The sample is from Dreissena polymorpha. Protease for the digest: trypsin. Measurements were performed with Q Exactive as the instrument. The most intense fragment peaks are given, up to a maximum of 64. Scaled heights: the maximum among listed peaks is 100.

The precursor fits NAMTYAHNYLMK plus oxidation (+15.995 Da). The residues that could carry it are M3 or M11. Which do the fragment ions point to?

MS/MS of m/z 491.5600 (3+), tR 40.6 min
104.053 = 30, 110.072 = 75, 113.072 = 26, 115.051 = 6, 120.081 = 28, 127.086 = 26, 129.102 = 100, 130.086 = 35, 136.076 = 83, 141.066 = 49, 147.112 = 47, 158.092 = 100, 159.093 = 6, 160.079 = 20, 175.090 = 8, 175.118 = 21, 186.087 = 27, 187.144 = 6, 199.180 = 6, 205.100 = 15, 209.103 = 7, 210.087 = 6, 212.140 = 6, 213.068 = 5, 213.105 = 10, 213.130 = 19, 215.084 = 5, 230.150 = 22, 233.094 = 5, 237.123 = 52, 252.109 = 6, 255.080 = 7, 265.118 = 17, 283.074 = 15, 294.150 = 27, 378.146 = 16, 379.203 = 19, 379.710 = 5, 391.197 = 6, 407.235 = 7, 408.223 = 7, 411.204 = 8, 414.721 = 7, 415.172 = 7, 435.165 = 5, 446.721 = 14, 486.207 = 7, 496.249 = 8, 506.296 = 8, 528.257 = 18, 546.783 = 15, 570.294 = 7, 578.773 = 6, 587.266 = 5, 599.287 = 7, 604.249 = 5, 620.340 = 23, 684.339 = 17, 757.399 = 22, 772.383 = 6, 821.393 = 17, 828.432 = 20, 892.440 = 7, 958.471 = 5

Localization to M11 is in line with y2 at 294.150, y8 2+ at 528.257 and y6 at 821.393; localization to M3 is not. The location is M11: NAMTYAHNYLM[Oxidation]K.

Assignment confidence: 99%
Matched peaks: 147.112: y1 | 294.150: y2 | 407.235: y3 | 570.294: y4 | 684.339: y5 | 821.393: y6 | 411.204: y6 2+ | 892.440: y7 | 446.721: y7 2+ | 528.257: y8 2+ | 578.773: y9 2+ | 186.087: b2 | 129.102: y1-H2O | 130.086: y1-NH3 | 230.150: y2-CH4SO | 506.296: y4-CH4SO | 620.340: y5-CH4SO | 757.399: y6-CH4SO | 379.203: y6-CH4SO 2+ | 828.432: y7-CH4SO | 414.721: y7-CH4SO 2+ | 158.092: a2 | 205.100: int. MT-CO | 209.103: int. AH | 215.084: int. MT-H2O | 233.094: int. MT | 237.123: int. TY-CO | 252.109: int. HN | 265.118: int. TY | 391.197: int. NYL | 415.172: int. HNY | 486.207: int. YAHN | 104.053: imm. M | 110.072: imm. H | 136.076: imm. Y | 159.093: a2 iso1